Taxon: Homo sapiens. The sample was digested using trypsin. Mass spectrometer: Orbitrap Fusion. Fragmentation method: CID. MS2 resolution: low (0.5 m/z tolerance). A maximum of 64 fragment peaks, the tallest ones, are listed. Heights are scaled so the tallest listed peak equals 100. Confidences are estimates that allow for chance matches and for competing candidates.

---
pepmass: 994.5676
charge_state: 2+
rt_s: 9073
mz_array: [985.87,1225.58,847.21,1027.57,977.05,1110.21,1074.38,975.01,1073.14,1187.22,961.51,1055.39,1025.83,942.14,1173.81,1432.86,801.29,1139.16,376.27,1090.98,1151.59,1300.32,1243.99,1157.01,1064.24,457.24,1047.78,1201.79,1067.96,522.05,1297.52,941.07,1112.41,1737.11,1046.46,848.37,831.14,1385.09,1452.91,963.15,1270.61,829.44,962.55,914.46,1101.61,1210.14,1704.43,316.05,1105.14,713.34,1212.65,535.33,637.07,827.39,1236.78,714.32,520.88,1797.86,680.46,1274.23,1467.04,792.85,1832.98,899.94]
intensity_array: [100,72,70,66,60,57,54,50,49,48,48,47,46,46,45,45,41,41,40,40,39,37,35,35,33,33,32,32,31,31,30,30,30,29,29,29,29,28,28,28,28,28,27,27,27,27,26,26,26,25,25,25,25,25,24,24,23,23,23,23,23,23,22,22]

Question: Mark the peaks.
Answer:
ion	m/z
y1 +K[TMT6plex]	376.27
y5	847.21
y6 +N	961.51
y7 +I	1074.38
y10 +NML	1432.86
b2 +[TMT6plex]-NI	457.24
b5 +VNM	801.29
b6 +L	914.46
b7 +I	1027.57
b9 +NE	1270.61
y5-H2O	829.44
a1	316.05
precursor-H2O^2+	985.87
y5 M+1	848.37
y6 M+1	962.55

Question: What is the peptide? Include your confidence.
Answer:
1) [TMT6plex]-NIVNMLINENEVK[TMT6plex] 99%

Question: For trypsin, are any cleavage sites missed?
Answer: None.

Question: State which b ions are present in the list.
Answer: b2, b5, b6, b7 and b9.